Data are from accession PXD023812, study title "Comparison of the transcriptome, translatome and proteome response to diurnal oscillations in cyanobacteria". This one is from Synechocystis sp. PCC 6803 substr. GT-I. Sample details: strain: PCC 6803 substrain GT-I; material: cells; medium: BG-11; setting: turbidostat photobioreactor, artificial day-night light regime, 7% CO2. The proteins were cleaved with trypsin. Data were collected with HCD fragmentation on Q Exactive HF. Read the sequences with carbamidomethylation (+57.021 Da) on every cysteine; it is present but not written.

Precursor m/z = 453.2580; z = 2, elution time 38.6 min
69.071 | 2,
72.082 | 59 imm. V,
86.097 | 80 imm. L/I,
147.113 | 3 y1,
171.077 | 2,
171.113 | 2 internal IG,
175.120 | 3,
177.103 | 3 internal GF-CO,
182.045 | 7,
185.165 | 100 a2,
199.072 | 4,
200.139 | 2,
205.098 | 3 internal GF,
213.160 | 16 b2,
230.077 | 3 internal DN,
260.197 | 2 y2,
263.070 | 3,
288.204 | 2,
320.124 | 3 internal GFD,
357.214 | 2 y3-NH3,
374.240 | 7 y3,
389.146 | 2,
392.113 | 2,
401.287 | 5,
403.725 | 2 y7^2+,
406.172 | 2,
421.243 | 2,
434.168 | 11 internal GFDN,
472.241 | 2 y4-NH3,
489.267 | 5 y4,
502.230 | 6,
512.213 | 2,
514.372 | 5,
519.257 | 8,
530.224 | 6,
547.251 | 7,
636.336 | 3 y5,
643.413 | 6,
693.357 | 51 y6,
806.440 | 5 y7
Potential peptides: {"VIGFDNIK": "99%"}
Molecular formula: C42H68N10O12 | Monoisotopic mass: 904.5018 Da | Explained intensity: 82% | Backbone bonds with an ion: 7 of 7 | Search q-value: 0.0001 | Protein's organism: Synechocystis sp. | Observed mass: 904.501 Da | Order not fixed by the main ion series: none
Looks chimeric with: DM[Oxidation]EIILR/2 at m/z 453.24, with y1 (175.120), b2 (263.070), y2 (288.204), b3 (392.113), y3 (401.287), y4 (514.372), y5 (643.413)